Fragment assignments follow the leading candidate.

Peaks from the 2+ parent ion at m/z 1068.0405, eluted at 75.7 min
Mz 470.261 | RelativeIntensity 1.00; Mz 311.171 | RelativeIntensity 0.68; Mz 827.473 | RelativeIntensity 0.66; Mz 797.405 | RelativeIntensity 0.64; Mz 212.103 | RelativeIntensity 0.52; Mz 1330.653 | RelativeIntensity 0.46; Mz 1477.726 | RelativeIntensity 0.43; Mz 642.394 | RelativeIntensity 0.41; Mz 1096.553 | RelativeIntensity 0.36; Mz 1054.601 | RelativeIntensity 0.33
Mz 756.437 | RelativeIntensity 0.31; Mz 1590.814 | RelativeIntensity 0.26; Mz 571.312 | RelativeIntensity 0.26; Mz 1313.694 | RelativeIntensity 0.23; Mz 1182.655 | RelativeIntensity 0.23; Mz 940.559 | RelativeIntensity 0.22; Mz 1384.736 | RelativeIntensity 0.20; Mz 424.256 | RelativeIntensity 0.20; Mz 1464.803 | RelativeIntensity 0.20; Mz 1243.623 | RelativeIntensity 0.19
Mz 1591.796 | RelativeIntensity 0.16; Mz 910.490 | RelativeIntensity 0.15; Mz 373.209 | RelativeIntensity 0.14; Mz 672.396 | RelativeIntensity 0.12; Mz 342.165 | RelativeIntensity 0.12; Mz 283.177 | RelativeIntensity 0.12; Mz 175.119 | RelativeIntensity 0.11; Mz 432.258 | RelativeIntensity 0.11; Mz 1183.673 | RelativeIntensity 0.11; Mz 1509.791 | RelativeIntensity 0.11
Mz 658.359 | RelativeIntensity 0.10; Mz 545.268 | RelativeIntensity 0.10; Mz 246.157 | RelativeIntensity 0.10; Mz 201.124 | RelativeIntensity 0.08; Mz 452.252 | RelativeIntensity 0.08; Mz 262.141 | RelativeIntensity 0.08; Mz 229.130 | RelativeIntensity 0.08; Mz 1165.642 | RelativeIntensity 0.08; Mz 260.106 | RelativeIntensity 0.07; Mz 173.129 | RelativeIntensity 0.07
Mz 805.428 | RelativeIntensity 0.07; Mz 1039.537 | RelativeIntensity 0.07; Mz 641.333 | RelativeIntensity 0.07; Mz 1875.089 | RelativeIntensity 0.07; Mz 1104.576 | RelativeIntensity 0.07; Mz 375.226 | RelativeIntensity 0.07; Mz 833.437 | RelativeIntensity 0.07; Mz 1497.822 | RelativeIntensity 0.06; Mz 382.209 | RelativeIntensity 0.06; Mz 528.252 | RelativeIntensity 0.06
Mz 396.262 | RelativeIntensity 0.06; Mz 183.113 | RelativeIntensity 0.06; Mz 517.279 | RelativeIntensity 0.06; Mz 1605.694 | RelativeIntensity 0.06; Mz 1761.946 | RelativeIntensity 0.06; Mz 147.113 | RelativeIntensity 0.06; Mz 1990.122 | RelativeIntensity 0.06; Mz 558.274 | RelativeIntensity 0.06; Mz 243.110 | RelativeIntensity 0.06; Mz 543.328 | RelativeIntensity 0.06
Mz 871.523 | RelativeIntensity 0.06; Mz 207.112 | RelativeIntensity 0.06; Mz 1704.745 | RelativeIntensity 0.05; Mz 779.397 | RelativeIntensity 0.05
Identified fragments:
- y1, 147.113
- y3, 373.209
- y4, 470.261
- y5, 571.312
- y7, 797.405
- y8, 910.490
- y11, 1243.623
- y12, 1330.653
- y13, 1477.726
- y14, 1590.814
- b5, 545.268
- b6, 658.359
- b7, 805.428
- b9, 1039.537
- b10, 1096.553
- y4-H2O, 452.252
- y7-H2O, 779.397
- b5-NH3, 528.252
- b6-NH3, 641.333
- a2, 207.112
- a5, 517.279
- int(PN), 212.103
- int(PNV), 311.171
- int(PNVL), 424.256
Assignment: AYPNVLFSFGELPETPPEK
Match confidence: firm, 99%
Matched intensity: 53% | Bonds covered: 12 of 18

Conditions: Species: Maribacter sp. MAR_2009_72. Experimental condition: strain: MAR_2009_72 (DSM 29384); material: cells; medium: HaHa_100V with 0.3 g/L casamino acids; treatment: galactose; dose: 2 g/L; time: harvest at OD600 0.25. Protease for the digest: trypsin. Instrument and fragmentation method: Q Exactive HF, HCD.